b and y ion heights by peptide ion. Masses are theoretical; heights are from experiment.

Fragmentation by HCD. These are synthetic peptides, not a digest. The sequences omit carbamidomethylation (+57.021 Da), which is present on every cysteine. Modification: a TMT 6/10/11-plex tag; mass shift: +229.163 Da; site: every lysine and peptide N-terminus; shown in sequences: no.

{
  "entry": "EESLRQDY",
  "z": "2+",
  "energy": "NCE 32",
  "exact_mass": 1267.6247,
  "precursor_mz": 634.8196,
  "ms2": [[182.081, 102, "y1"], [297.108, 51, "y2"], [359.213, 77, "b1"], [422.740, 256, "b5^2"], [486.769, 77, "b6^2"], [488.255, 128, "b2"], [544.283, 999, "b7^2"], [575.287, 230, "b3"], [688.371, 205, "b4"], [781.384, 128, "y6"], [844.473, 26, "b5"], [910.427, 154, "y7"]]
}

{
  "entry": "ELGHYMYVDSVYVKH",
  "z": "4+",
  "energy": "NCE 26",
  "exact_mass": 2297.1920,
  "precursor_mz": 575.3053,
  "ms2": [[156.077, 999, "y1"], [257.171, 80, "y2^2"], [306.705, 50, "y3^2"], [333.692, 430, "b4^2"], [359.213, 50, "b1"], [388.237, 100, "y4^2"], [415.224, 350, "b5^2"], [480.744, 270, "b6^2"], [481.287, 60, "y6^2"], [513.335, 260, "y2"], [529.318, 150, "b3"], [538.801, 90, "y7^2"], [544.948, 40, "y11^3"], [562.276, 210, "b7^2"], [588.335, 190, "y8^2"], [611.810, 60, "b8^2"], [612.403, 80, "y3"], [666.377, 220, "b4"], [669.323, 210, "b9^2"], [669.866, 420, "y9^2"], [712.840, 160, "b10^2"], [735.387, 290, "y10^2"], [775.466, 80, "y4"], [816.918, 160, "y11^2"], [843.905, 70, "b12^2"]]
}

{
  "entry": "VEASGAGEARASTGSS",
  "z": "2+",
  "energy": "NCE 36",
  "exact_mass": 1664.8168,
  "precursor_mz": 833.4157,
  "ms2": [[193.082, 70, "y2"], [250.103, 40, "y3"], [329.239, 919, "b1"], [351.151, 40, "y4"], [438.183, 50, "y5"], [458.281, 979, "b2"], [509.220, 40, "y6"], [529.318, 420, "b3"], [579.309, 420, "b10^2"], [614.828, 80, "b11^2"], [616.350, 320, "b4"], [658.344, 150, "b12^2"], [673.372, 210, "b5"], [708.868, 100, "b13^2"], [736.358, 999, "y8"], [737.378, 390, "b14^2"], [744.409, 330, "b6"], [780.894, 390, "b15^2"], [801.430, 240, "b7"], [922.422, 140, "y10"], [930.473, 689, "b8"], [993.460, 90, "y11"], [1001.510, 150, "b9"], [1050.481, 280, "y12"], [1137.513, 320, "y13"], [1208.550, 420, "y14"], [1337.593, 500, "y15"]]
}

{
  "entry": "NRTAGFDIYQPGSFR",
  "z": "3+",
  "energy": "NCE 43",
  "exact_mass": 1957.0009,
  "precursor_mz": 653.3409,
  "ms2": [[175.119, 340, "y1"], [250.661, 60, "b2^2"], [282.150, 30, "y5^2"], [301.185, 30, "b3^2"], [322.187, 60, "y2"], [336.703, 20, "b4^2"], [344.213, 70, "b1"], [365.214, 50, "b5^2"], [409.219, 30, "y3"], [438.748, 50, "b6^2"], [466.241, 130, "y4"], [496.262, 999, "b7^2"], [500.314, 20, "b2"], [552.804, 80, "b8^2"], [563.294, 350, "y5"], [634.335, 30, "b9^2"], [691.352, 50, "y6"], [729.421, 20, "b5"], [854.416, 60, "y7"], [876.489, 10, "b6"], [967.500, 40, "y8"], [991.516, 120, "b7"], [1082.526, 10, "y9"], [1104.600, 20, "b8"]]
}

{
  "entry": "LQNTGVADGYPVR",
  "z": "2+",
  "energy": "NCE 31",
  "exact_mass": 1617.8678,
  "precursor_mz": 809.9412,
  "ms2": [[175.119, 190, "y1"], [343.254, 210, "b1"], [371.240, 90, "y3"], [471.313, 140, "b2"], [534.303, 20, "y4"], [585.356, 70, "b3"], [591.325, 999, "y5"], [686.403, 70, "b4"], [706.352, 30, "y6"], [743.425, 80, "b5"], [777.389, 50, "y7"], [842.493, 110, "b6"], [876.457, 20, "y8"], [913.530, 60, "b7"], [933.479, 70, "y9"], [1028.557, 490, "b8"], [1034.526, 60, "y10"], [1085.579, 110, "b9"], [1148.569, 90, "y11"], [1248.642, 140, "b10"], [1276.628, 130, "y12"], [1444.763, 40, "b12"]]
}

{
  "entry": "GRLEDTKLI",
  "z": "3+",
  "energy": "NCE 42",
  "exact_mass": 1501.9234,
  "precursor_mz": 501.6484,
  "ms2": [[132.102, 110, "y1"], [222.150, 330, "b2^2"], [245.186, 140, "y2"], [287.192, 80, "b1"], [343.213, 330, "b4^2"], [400.727, 999, "b5^2"], [443.293, 60, "b2"], [451.251, 80, "b6^2"], [602.444, 210, "y3"], [685.419, 50, "b4"], [703.492, 300, "y4"], [800.446, 200, "b5"], [818.518, 90, "y5"], [901.494, 160, "b6"], [947.561, 50, "y6"], [1060.645, 40, "y7"]]
}